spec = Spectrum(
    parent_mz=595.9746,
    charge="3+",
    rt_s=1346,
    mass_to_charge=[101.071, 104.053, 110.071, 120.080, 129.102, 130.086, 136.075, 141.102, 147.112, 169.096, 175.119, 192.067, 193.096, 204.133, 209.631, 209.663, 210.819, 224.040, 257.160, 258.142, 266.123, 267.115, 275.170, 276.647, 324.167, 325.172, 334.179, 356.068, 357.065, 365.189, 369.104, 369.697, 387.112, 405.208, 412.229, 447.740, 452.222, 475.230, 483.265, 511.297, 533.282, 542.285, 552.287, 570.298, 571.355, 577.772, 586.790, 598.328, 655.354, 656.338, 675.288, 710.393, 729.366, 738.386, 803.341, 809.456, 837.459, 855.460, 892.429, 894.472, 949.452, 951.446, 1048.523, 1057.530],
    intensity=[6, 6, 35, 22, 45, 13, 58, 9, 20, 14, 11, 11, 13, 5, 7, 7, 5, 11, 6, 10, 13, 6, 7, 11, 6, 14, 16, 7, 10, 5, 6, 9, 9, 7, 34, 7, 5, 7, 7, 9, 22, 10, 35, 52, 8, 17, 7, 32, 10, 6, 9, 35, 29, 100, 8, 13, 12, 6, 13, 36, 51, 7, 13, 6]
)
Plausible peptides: {"RPASASPAVGYMSVHQK": 0.99}
Mods: none; Elemental formula: C77H124N24O23S; Monoisotopic mass: 1784.8992 Da; Precursor error: +1.6 ppm; Share of listed intensity explained: 76%; Bond coverage: 12 of 16; Peptide ends: one end was not made by the enzyme; Order not shown by the fragments: R1-S4, V14-H15
Annotation:
imm. Q	101.071
imm. M	104.053
imm. H	110.071
y(1)-H2O	129.102
y(1)-NH3	130.086
imm. Y	136.075
internal PA-CO	141.102
y(1)	147.112
internal PA	169.096
y(2)-H2O	257.160
y(2)-NH3	258.142
internal HQ	266.123
y(2)	275.170
b(6)-H2O^2	276.647
internal SVH	324.167
b(7)-H2O^2	325.172
b(7)^2	334.179
y(6)^2	365.189
b(8)^2	369.697
b(4)	412.229
b(10)^2	447.740
internal SVHQ	452.222
y(8)^2	475.230
b(5)	483.265
y(4)	511.297
b(6)-H2O	552.287
b(6)	570.298
y(5)	598.328
a(8)	710.393
y(6)	729.366
b(8)	738.386
a(9)	809.456
b(9)	837.459
y(7)	892.429
b(10)	894.472
y(8)	949.452
y(9)	1048.523
b(11)	1057.530

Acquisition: The protease used was trypsin. Recorded on Q Exactive HF.